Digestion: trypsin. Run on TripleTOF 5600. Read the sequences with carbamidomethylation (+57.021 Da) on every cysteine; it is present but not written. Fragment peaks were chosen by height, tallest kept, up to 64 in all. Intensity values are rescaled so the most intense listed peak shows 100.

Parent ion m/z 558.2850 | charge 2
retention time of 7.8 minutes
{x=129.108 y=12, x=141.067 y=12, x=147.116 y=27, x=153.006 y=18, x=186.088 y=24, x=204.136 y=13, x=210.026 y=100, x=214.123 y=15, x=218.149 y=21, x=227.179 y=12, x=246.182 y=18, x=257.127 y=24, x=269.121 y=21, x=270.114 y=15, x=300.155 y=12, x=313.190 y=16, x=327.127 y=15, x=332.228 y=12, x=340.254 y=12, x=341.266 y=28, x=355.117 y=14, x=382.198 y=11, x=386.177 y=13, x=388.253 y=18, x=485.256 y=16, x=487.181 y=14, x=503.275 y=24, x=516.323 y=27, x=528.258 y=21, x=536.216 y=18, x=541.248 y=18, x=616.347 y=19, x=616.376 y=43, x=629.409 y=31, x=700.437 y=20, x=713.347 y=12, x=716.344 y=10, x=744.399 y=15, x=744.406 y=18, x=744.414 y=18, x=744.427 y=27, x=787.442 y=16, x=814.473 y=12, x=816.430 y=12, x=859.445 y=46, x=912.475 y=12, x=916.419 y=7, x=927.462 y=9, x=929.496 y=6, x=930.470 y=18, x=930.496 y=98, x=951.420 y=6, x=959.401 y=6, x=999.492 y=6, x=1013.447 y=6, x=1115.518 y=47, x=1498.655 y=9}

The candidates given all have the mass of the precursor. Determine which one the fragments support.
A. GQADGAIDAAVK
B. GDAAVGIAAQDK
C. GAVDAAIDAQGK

A.

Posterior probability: 0.99
Matched peaks: 147.116 = y(1), 186.088 = b(2), 246.182 = y(2), 257.127 = b(3), 300.155 = int(AID), 388.253 = y(4), 503.275 = y(5), 616.376 = y(6), 744.427 = y(8), 859.445 = y(9), 912.475 = y(10)-H2O, 930.496 = y(10)